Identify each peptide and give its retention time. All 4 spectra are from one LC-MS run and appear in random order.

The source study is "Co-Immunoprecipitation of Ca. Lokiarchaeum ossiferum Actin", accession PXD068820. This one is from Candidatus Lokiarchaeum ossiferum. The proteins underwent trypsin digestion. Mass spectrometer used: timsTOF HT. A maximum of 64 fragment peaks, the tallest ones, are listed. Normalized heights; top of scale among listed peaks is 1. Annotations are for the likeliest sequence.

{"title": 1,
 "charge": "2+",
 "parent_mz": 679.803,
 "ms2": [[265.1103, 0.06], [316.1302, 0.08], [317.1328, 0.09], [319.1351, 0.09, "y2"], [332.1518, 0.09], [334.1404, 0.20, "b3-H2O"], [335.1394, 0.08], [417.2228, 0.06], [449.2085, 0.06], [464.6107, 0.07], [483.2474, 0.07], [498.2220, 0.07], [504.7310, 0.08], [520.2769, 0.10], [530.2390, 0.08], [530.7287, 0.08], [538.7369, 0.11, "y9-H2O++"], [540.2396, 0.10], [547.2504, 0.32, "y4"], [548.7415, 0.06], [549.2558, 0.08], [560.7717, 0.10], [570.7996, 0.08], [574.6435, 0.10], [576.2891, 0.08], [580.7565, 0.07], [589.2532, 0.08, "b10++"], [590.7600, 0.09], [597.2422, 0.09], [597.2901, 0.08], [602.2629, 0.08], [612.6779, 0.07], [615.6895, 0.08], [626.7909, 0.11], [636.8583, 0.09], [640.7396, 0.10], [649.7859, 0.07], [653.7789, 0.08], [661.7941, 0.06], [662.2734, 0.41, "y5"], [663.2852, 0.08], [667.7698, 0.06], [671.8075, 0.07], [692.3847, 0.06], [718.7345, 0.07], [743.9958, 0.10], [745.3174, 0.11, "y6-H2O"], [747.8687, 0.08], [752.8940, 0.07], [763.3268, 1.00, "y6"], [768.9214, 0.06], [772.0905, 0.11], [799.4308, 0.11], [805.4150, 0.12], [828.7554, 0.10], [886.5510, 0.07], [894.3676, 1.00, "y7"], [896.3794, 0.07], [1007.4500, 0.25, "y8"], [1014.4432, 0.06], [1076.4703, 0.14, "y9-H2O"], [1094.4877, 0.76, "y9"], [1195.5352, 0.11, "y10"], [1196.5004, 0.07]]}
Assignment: YTSIMTDVEHY [high, 99%]
RT (min): 43.4

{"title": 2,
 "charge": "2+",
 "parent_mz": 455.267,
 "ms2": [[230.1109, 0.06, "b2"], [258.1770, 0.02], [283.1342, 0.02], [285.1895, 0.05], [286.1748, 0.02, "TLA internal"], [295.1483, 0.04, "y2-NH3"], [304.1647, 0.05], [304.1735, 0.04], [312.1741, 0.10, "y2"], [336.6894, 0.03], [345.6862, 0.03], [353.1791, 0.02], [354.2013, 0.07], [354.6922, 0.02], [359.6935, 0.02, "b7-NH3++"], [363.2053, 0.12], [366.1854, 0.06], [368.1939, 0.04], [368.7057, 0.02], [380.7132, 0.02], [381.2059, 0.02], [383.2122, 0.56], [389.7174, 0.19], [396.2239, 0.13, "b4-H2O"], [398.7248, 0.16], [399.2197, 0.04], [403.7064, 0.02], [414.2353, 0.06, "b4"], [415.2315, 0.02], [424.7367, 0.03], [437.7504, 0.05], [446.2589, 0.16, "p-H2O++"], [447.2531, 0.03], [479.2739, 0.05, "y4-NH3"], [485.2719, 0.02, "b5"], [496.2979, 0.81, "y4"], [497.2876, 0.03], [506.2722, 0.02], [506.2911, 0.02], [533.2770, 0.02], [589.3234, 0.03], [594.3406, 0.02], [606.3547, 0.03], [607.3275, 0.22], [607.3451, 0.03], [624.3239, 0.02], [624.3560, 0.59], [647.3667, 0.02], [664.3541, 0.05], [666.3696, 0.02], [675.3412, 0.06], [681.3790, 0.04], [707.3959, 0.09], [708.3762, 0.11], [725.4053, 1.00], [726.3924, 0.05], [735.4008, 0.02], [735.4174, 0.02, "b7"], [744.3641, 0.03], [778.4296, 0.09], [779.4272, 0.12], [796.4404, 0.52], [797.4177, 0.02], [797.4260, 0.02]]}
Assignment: QTLAALHR [fairly high, 90%]
RT (min): 17.7

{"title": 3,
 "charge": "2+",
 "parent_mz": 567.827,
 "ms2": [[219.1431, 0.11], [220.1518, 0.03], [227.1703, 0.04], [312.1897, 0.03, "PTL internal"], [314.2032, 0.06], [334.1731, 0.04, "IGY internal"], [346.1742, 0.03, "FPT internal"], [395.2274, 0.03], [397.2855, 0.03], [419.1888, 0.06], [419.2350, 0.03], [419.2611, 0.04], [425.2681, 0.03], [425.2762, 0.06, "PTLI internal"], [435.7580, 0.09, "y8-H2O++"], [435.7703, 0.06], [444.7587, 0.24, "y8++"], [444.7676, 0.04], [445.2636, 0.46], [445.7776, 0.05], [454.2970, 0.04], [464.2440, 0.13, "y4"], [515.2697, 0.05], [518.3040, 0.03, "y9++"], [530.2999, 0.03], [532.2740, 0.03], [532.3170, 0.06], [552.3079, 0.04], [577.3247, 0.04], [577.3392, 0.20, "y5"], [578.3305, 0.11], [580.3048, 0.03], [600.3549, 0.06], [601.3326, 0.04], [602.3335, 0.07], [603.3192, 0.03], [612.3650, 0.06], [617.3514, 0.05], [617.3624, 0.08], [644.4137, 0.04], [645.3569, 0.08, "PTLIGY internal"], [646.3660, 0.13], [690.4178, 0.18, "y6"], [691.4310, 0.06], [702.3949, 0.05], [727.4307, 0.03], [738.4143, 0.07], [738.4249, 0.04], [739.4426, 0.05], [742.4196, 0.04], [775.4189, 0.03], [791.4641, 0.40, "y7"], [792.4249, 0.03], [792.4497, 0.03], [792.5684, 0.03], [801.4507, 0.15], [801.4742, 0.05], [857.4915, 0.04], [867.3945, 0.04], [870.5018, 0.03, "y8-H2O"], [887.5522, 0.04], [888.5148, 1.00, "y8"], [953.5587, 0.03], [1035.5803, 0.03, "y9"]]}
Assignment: VFPTLIGYPK [high, 99%]
RT (min): 49.4

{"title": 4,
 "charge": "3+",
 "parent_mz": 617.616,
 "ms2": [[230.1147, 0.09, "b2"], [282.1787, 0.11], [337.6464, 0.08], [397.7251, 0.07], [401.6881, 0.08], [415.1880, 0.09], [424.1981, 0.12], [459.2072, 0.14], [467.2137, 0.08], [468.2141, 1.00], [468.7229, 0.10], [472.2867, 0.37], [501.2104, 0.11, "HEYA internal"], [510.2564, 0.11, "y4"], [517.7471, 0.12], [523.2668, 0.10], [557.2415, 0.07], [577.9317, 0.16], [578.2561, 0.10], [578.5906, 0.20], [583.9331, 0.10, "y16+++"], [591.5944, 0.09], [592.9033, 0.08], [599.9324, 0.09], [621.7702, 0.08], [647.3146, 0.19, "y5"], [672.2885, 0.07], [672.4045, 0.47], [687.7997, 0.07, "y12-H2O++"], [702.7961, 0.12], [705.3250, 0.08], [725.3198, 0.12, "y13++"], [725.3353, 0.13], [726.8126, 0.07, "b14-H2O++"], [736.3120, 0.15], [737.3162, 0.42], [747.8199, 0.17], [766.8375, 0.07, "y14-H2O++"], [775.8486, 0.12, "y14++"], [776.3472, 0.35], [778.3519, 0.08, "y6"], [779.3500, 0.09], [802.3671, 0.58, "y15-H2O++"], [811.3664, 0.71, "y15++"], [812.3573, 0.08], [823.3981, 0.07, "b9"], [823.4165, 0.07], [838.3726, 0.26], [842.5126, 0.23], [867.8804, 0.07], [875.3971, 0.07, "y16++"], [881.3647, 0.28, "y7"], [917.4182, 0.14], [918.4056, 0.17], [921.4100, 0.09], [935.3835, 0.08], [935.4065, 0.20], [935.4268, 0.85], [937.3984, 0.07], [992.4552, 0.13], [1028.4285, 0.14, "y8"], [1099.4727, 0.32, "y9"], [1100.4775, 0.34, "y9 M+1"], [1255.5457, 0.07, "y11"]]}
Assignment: TQATGHGVAFCMHEYAK [high, 99%]
RT (min): 31.3